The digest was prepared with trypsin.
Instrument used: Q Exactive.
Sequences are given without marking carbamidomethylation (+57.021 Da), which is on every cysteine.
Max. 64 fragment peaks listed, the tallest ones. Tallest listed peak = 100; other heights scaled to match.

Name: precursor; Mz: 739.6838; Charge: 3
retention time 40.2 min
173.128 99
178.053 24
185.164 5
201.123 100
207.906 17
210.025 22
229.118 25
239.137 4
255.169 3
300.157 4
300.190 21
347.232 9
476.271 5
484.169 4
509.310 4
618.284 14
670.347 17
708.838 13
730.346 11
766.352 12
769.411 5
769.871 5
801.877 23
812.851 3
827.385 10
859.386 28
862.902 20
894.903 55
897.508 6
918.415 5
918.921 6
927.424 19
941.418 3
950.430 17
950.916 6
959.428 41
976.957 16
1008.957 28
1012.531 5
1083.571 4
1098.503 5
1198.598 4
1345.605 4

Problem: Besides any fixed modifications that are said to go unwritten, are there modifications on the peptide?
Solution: Yes. Modification(s): oxidation on M10.

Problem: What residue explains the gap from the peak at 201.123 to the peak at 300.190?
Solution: The spacing comes out at 99.067. That corresponds to valine (V), residue mass 99.068.

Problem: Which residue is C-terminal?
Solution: Lysine (K)

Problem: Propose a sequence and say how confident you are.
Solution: SLVEADADAM(+15.99)DADKVGHETVK
Certainty: 0.99

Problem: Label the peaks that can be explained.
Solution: 347.232 y3 | 476.271 y4 | 670.347 y6 | 769.411 y7 | 897.508 y8 | 1012.531 y9 | 1083.571 y10 | 1198.598 y11 | 708.838 y13++ | 766.352 y14++ | 801.877 y15++ | 859.386 y16++ | 894.903 y17++ | 959.428 y18++ | 1008.957 y19++ | 201.123 b2 | 300.190 b3 | 769.871 y15-CH4SO++ | 827.385 y16-CH4SO++ | 862.902 y17-CH4SO++ | 927.424 y18-CH4SO++ | 950.916 y18-NH3++ | 976.957 y19-CH4SO++ | 173.128 a2 | 229.118 internal VE

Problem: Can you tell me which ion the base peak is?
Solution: The ion b2 accounts for m/z 201.123: the first 2 residues (SL), charge 1+.

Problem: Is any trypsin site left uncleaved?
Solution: 1, after K14.

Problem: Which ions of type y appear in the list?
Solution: y3, y4, y6, y7, y8, y9, y10, y11, y13, y14, y15, y16, y17, y18 and y19.